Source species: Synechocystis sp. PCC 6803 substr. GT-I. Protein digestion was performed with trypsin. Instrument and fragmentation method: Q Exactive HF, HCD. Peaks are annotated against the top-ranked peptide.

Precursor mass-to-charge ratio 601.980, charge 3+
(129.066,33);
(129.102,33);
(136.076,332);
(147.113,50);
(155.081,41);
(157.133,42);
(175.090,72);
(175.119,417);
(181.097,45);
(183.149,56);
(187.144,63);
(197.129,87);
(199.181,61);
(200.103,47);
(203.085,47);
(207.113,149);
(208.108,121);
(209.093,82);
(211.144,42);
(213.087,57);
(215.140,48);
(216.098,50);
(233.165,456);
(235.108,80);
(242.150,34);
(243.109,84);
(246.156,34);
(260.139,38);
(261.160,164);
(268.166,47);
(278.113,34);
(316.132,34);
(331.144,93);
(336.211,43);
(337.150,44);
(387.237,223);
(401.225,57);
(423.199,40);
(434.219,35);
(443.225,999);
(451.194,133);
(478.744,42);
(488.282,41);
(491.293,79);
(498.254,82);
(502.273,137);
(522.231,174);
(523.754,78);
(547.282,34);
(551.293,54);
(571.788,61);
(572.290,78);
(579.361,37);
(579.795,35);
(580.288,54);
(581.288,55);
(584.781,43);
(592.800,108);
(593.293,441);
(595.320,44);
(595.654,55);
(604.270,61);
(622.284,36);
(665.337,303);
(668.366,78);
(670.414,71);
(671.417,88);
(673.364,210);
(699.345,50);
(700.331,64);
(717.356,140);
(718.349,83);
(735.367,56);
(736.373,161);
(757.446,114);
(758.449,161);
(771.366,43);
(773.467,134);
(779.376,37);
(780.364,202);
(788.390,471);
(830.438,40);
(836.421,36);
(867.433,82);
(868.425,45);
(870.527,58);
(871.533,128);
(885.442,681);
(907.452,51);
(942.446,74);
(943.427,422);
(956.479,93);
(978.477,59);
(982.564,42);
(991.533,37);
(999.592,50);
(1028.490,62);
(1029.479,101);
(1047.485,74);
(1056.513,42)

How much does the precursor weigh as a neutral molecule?
1802.918 Da, found by subtracting 1.00728 from the m/z and multiplying the difference by 3.

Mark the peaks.
imm(Y): 136.076
y1: 175.119
a2: 207.113
b2: 235.108
y2: 246.156
b3-H2O: 331.144
y8-H2O 2+: 434.219
y8 2+: 443.225
y9 2+: 478.744
y4: 488.282
b6-H2O: 604.270
b6: 622.284
y6: 673.364
b7-H2O: 717.356
b7: 735.367
y7-NH3: 771.366
y7: 788.390
b8-H2O: 830.438
y8-H2O: 867.433
y8: 885.442
y9: 956.479

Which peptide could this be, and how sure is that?
AYNTATLIAPN[Deamidated]GQELAR
How sure: 0.99

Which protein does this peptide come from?
Deaminated glutathione amidase (sll0601, P55175), residues 96 to 112.